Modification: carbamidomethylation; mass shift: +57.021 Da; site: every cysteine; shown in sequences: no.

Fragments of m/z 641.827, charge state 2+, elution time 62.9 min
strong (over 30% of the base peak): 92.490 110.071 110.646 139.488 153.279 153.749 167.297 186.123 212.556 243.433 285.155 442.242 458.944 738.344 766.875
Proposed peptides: {"NVAIFGATGM[+15.9949]TGK": "60%", "something unlisted": "40%"}
Measured neutral mass: 1281.639 Da
Fragment annotation: y8 738.344, b3 285.155, a2 186.123

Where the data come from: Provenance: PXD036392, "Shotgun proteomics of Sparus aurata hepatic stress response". Species sampled: Sparus aurata. Sample conditions: material: liver; trial: overcrowding; time: 54 days. The peptides come from proteins digested with trypsin. The instrument was Q Exactive.